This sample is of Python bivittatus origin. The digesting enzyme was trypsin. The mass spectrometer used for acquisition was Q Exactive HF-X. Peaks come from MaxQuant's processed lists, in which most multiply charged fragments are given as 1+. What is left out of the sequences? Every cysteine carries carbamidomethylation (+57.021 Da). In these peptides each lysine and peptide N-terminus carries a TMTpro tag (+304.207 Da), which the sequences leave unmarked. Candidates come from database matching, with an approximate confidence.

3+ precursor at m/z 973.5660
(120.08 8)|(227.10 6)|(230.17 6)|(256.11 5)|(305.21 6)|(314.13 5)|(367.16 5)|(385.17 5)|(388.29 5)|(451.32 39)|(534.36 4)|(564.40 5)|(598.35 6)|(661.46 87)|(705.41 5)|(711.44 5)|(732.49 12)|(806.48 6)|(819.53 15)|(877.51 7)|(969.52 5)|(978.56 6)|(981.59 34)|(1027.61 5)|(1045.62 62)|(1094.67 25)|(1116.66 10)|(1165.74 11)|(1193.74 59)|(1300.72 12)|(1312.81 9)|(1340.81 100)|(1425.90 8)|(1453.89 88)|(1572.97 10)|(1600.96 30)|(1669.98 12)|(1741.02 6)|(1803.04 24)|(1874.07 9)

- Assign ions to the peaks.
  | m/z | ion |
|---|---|
| 451.32 | y1 +K |
| 564.40 | y2 +L |
| 661.46 | y3 +P |
| 732.49 | y4 +A |
| 819.53 | y5 +S |
| 1045.62 | y7 +PE |
| 1116.66 | y8 +A |
| 981.59 | b3 +KED |
| 1094.67 | b4 +L |
| 1193.74 | b5 +V |
| 1340.81 | b6 +F |
| 1453.89 | b7 +L |
| 1600.96 | b8 +F |
| 1803.04 | b9 +W[Oxidation] |
| 1874.07 | b10 +A |
| 1027.61 | y7-H2O |
| 1300.72 | y9-H2O |
| 1165.74 | a5 |
| 1312.81 | a6 |
| 1425.90 | a7 |
| 1572.97 | a8 |
| 227.10 | internal PE |
| 314.13 | internal PES |
| 385.17 | internal APES |
| 120.08 | F immonium |
| 305.21 | intact tag |

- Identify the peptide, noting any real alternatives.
  KEDLVFLFW[Oxidation]APESAPLK, 90%

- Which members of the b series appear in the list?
  b3, b4, b5, b6, b7, b8, b9 and b10.

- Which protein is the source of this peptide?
  Cofilin-2-like (LOC103062012, A0A9F2R965), residues 79 to 95.

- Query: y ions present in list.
  y1, y2, y3, y4, y5, y7 and y8.